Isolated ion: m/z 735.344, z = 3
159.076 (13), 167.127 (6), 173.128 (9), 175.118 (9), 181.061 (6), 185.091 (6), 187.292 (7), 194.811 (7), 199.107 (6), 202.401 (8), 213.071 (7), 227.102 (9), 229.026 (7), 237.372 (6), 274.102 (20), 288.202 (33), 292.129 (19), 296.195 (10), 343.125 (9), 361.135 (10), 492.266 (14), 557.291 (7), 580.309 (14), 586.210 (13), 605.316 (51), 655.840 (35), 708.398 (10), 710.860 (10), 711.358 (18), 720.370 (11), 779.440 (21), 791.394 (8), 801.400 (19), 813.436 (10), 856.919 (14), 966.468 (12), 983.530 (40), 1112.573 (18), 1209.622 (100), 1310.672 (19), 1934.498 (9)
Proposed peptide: TGDSNQYQTPEGFAKYEIR (prob. 99%)
Elemental formula: C96H142N26O34
Matched intensity: 79%
Cleavages seen: 13 of 18
Organism: Flavobacterium johnsoniae
Order taken from the database: T1-G2, N5-Q6, Y7-Q8, G12-F13, Y16-E17
Labelled peaks: 175.118 -> y1, 288.202 -> y2, 580.309 -> y4, 708.398 -> y5, 779.440 -> y6, 983.530 -> y8, 492.266 -> y8^2, 1112.573 -> y9, 1209.622 -> y10, 605.316 -> y10^2, 1310.672 -> y11, 655.840 -> y11^2, 801.400 -> y13^2, 159.076 -> b2, 274.102 -> b3, 361.135 -> b4, 710.860 -> y12-H2O^2, 711.358 -> y12-NH3^2, 856.919 -> y14-NH3^2, 343.125 -> b4-H2O, 586.210 -> b6-NH3, 199.107 -> internal-TP, 227.102 -> internal-PE, 292.129 -> internal-QY

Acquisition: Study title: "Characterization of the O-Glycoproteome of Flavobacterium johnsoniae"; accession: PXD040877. The sample comes from Flavobacterium johnsoniae UW101. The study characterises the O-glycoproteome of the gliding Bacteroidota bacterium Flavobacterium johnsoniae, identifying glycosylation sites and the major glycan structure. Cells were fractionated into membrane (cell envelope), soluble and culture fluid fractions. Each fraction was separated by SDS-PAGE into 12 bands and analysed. Recorded for this sample: strain: UW101; extract: SDS-PAGE gel bands, trypsin digest. Enzyme: trypsin. MS instrument: Orbitrap Fusion Lumos.